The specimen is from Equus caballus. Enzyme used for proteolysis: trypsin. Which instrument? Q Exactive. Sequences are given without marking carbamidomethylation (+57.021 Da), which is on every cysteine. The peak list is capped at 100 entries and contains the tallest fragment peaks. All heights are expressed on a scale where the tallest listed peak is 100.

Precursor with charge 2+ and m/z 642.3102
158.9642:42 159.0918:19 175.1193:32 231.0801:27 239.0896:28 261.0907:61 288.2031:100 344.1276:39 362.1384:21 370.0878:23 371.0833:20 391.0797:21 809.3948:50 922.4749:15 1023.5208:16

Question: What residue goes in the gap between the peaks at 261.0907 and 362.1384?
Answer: A gap of 101.0477 fits threonine (T), residue mass 101.0477.

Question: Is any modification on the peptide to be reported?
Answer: Yes, modified as follows: acetylation on the N-terminus and oxidation on M2.

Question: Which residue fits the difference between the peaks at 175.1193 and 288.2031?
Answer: The interval measures 113.0838 and matches leucine or isoleucine (L/I), residue mass 113.0841.

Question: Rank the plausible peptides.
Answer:
* (+42.01)-AM(+15.99)TLGYWDIR [high, 99%]

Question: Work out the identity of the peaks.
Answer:
imm(W): 159.0918
y1: 175.1193
b2: 261.0907
y2: 288.2031
b3-H2O: 344.1276
b3: 362.1384
y6: 809.3948
y7: 922.4749
y8: 1023.5208

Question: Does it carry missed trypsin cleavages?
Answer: Zero.